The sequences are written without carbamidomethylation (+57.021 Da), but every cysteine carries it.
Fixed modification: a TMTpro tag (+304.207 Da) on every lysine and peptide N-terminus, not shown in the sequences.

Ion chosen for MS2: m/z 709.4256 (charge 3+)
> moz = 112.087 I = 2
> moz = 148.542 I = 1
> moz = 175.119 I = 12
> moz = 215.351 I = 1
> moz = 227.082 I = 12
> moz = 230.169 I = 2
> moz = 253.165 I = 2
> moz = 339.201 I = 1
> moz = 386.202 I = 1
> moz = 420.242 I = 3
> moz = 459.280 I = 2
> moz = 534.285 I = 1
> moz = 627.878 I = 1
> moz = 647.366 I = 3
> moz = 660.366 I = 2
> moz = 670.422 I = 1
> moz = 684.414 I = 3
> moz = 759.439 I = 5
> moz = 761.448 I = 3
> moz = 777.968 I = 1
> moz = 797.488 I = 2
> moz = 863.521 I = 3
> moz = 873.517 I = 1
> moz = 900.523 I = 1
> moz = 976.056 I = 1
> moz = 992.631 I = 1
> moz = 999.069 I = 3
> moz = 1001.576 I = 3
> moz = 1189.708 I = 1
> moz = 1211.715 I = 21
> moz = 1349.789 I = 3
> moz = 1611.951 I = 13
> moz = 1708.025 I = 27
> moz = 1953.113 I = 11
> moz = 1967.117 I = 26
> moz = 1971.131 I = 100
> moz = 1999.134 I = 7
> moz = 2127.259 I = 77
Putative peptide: DNLLRPLQIVSGIVER
Reliability: highly likely
Monoisotopic mass: 2125.2544 Da; Neutral mass: 2125.255 Da
Matched peaks: 112.087 [immonium R-17], 175.119 [y1], 386.202 [y3-17], 420.242 [b1], 534.285 [b2], 627.878 [b8^2], 647.366 [b3], 660.366 [y6], 684.414 [b9^2], 759.439 [y7], 1349.789 [y12-17]

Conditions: Proteins were cut into peptides with trypsin. The instrument used was Orbitrap Exploris 480. Note that fragments of known charge are reported as if singly charged.